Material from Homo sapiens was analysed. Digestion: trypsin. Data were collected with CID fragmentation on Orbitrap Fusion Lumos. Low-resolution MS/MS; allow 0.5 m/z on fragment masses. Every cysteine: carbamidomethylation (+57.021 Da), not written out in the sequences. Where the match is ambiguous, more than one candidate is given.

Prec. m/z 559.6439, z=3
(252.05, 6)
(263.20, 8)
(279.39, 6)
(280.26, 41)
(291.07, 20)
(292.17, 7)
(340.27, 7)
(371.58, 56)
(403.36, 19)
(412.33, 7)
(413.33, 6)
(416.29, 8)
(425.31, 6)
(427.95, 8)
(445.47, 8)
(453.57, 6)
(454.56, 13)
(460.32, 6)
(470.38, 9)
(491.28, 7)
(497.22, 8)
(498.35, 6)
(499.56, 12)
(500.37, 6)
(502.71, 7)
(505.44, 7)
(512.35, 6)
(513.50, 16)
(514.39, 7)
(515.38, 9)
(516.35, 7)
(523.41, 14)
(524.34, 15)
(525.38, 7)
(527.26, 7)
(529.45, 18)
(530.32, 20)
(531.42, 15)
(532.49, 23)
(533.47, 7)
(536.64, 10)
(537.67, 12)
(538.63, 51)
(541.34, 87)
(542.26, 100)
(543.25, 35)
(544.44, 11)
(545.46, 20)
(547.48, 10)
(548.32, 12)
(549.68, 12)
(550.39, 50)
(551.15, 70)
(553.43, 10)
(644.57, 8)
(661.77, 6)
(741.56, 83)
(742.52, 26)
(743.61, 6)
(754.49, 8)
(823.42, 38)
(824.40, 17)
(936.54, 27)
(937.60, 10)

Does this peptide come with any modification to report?
Yes, the peptide carries oxidation on M5.

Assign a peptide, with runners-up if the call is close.
RDFLM(+15.99)SGLPDLLKR
Estimated probability: 0.99

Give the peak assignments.
340.27 [b5^2] | 371.58 [y6^2] | 403.36 [b7-18^2] | 412.33 [b7^2] | 416.29 [y3] | 427.95 [y7^2] | 515.38 [b4-17] | 529.45 [y4] | 532.49 [b4] | 533.47 [b4 iso1] | 644.57 [y5] | 741.56 [y6] | 742.52 [y6 iso1] | 823.42 [b7] | 824.40 [b7 iso1] | 936.54 [b8] | 937.60 [b8 iso1]

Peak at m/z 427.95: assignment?
mz=427.95; ion=y7^2; description=the last 7 residues (LPDLLKR), charge 2+

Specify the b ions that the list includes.
b4, b5, b7 and b8.

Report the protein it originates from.
ATPase family AAA domain-containing protein 5 (ATAD5, Q96QE3), residues 835 to 848.